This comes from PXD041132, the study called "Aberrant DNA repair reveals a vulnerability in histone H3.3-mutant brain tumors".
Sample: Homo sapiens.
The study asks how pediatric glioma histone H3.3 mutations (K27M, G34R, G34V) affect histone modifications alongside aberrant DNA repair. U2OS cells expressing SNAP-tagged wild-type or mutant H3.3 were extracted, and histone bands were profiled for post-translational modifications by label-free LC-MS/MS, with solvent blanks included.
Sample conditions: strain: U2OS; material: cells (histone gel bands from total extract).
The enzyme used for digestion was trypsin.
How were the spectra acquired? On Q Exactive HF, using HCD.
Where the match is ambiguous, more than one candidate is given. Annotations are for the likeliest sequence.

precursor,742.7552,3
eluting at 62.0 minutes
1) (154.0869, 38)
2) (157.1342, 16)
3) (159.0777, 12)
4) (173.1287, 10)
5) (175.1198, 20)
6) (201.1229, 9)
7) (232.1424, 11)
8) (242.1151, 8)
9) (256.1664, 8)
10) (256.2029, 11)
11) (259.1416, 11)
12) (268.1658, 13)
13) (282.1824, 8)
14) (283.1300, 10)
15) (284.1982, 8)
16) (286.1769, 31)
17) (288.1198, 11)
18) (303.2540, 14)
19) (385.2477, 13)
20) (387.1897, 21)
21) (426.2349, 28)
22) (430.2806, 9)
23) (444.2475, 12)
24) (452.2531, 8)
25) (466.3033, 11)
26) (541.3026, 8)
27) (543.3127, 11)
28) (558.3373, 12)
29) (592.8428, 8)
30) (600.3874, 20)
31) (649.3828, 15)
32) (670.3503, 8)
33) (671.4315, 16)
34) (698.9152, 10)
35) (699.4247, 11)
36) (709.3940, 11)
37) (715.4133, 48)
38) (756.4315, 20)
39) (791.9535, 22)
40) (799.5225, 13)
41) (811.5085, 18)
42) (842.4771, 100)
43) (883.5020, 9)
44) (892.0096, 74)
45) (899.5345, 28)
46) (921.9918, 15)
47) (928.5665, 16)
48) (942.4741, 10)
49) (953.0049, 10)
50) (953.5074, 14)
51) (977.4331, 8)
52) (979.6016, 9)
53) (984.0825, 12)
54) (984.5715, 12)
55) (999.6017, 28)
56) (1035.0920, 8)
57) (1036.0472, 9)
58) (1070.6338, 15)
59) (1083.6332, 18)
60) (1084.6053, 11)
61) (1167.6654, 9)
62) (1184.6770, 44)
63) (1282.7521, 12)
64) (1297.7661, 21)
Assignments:
175.1198: y(1) +R
232.1424: y(2) +G
430.2806: y(4) +VV
558.3373: y(5) +Q
671.4315: y(6) +L
799.5225: y(7) +K
928.5665: y(8) +E
999.6017: y(9) +A
1070.6338: y(10) +A
1184.6770: y(11) +N
592.8428: y(11)(2+)
1297.7661: y(12) +I
649.3828: y(12)(2+)
698.9152: y(13)(2+) +V
756.4315: y(14)(2+) +D
791.9535: y(15)(2+) +A
842.4771: y(16)(2+) +T
892.0096: y(17)(2+) +V
984.0825: y(18)(2+) +K[Propionyl]
159.0777: b(2) +SA
444.2475: b(4) +TK[Propionyl]
543.3127: b(5) +V
541.3026: y(5)-NH3
1167.6654: y(11)-NH3
883.5020: y(17)-NH3(2+)
242.1151: b(3)-H2O
426.2349: b(4)-H2O
173.1287: internal VT-CO
201.1229: internal VT
256.1664: internal VVG
256.2029: internal K[Propionyl]V-CO
268.1658: internal TK[Propionyl]-H2O
284.1982: internal K[Propionyl]V
286.1769: internal TK[Propionyl]
288.1198: internal TAD
385.2477: internal TK[Propionyl]V
387.1897: internal VTAD
Proposed peptides:
  SATK[Propionyl]VTADVINAAEKLQVVGR, good
Mods: propionylation on K4 | Molecular formula: C96H168N28O32 | Calculated monoisotopic mass: 2225.2379 Da | Matched intensity: 64% | Organism: Homo sapiens